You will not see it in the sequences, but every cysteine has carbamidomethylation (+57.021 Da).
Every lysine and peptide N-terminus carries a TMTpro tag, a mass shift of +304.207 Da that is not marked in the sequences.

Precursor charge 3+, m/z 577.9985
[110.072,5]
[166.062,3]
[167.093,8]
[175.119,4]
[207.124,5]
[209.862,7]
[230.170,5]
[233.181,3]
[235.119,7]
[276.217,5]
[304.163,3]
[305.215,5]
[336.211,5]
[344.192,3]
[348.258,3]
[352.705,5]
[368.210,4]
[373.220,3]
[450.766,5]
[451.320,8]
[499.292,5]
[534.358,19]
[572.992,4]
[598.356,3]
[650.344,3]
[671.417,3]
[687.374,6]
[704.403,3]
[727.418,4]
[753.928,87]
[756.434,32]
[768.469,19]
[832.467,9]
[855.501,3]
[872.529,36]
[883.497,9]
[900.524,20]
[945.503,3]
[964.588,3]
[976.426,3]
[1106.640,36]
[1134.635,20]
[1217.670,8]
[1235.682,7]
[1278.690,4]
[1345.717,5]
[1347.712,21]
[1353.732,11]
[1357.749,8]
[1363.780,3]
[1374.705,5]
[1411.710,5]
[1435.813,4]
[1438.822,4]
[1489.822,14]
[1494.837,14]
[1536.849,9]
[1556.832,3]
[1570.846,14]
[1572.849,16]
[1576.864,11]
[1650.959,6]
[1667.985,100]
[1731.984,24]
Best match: NREPVPHM[+15.9949]K
Assignment confidence: good
Other possibilities: none close
Mods: oxidation on M8; Monoisotopic mass: 1730.9747 Da; Precursor mass error: -0.6 ppm; Intensity explained: 37%; Cleavages seen: 5 of 8; Source protein: Syntaxin-binding protein 3 (STXBP3, A0A9F2QZQ3); Protein positions: 71-79; Order taken from the database: N1-E3, P4-V5
Peak annotations: 110.07 (imm(H)); 305.22 (whole tag); 336.21 (y3-CH4SO++); 344.19 (b3-NH3++); 352.71 (b3++); 368.21 (y3++); 450.77 (b5++); 451.32 (y1+); 499.29 (b6++); 534.36 (y2-CH4SO+); 598.36 (y2+); 671.42 (y3-CH4SO+); 687.37 (b3-NH3+); 704.40 (b3+); 768.47 (y4-CH4SO+); 832.47 (y4+); 872.53 (a5+); 883.50 (b5-NH3+); 900.52 (b5+); 964.59 (y6-CH4SO+); 1106.64 (a7+); 1134.64 (b7+); 1217.67 (b8-CH4SO+); 1731.98 (prec+)

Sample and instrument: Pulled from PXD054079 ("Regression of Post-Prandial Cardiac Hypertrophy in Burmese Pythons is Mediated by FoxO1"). Taxonomy: Python bivittatus. Proteins were digested with trypsin. The measurements were made on Q Exactive HF-X. The peak lists were processed by MaxQuant, which moves fragments of known charge to their 1+ m/z.